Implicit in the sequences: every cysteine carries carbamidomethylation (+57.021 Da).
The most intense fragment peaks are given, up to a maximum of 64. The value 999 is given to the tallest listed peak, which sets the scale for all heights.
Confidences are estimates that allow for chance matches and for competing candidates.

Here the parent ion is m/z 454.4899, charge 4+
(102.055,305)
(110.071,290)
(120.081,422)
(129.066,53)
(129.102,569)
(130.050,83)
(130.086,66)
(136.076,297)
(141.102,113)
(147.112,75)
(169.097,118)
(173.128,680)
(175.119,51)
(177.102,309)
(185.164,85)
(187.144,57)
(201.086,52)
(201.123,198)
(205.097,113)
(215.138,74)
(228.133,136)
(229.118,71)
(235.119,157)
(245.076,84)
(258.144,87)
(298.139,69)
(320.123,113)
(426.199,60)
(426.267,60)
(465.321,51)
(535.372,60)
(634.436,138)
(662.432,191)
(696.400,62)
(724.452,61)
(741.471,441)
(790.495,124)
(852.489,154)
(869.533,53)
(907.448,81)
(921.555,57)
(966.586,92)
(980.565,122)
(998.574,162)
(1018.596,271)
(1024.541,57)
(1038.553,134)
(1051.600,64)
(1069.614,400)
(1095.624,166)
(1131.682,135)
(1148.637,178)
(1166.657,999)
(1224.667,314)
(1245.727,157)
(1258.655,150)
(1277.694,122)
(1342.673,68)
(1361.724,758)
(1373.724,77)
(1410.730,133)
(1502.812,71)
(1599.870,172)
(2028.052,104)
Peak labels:
- 102.055: imm(E)
- 120.081: imm(F)
- 129.102: y(1)-H2O
- 130.086: y(1)-NH3
- 147.112: y(1)
- 173.128: a(2)
- 201.123: b(2)
- 258.144: b(3)
- 298.139: int(EPA)
- 320.123: int(GFD)
- 426.199: int(PAEQ)
- 724.452: y(6)-NH3
- 741.471: y(6)
- 869.533: y(7)
- 980.565: y(8)-H2O
- 998.574: y(8)
- 1051.600: y(9)-H2O
- 1069.614: y(9)
- 1148.637: y(10)-H2O
- 1166.657: y(10)
- 1277.694: y(11)-H2O
- 1410.730: y(12)
Proposed sequence: SLGFDEPAEQPVRKNK - secure, 99%
PTMs: none; Precursor mass error: -1.0 ppm; Explained intensity: 48%; Organism: Mus musculus; Measured neutral mass: 1813.930 Da; Residues whose order the peaks leave open: S1-L2, D5-E6, P11-N15

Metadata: The biological material was derived from Mus musculus. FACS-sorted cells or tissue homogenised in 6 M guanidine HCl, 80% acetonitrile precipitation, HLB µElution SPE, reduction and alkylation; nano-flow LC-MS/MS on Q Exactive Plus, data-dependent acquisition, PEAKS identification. There was no protease digestion in this experiment.